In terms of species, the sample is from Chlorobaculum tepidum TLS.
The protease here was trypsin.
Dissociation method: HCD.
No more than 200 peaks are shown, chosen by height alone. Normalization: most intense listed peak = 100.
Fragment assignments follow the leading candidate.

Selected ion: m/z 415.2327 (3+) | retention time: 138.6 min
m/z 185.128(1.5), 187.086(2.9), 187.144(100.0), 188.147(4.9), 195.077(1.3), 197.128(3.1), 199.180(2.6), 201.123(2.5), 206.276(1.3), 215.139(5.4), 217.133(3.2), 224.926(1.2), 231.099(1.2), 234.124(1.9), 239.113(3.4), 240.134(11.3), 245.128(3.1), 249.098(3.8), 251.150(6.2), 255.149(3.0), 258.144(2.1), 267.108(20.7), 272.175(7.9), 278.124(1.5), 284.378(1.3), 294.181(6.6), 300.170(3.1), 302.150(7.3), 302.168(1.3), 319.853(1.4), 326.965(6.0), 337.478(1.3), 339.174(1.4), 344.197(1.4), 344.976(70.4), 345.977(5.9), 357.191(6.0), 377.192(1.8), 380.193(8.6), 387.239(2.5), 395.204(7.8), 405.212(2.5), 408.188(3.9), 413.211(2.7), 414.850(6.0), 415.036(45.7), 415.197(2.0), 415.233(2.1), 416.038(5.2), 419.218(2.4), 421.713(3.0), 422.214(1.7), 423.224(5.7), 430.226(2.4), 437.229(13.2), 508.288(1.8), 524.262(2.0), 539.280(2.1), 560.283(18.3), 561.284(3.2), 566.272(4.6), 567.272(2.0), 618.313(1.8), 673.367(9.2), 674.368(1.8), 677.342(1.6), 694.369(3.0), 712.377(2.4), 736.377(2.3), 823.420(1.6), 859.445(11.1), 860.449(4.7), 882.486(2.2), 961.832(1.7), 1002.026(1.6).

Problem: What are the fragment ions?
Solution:
y2 294.181
y3 423.224
y4 560.283
y5 673.367
y6 859.445
y6++ 430.226
b2 215.139
y3-H2O 405.212
y6-NH3++ 421.713
b2-H2O 197.128
a2 187.144
precursor+++ 415.233
internal GIW 357.191
internal HEK-H2O 377.192
internal LHE 380.193
internal HEK 395.204
internal WLH 437.229
internal LHEK 508.288
internal WLHE 566.272
a2 iso1 188.147
y6-NH3++ iso1 422.214
y4 iso1 561.284
internal WLHE iso1 567.272
y5 iso1 674.368
y6 iso1 860.449

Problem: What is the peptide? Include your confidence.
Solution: TIGIWLHEKF (confidence 99%)

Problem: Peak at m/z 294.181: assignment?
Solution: m/z 294.181, ion y2, the last 2 residues (KF), charge 1+.

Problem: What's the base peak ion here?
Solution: The signal at m/z 187.144 is annotated a2: the first 2 residues (TI), charge 1+, minus CO.

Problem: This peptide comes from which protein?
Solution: Cytochrome c (pscC, O07091), residues 197 to 206.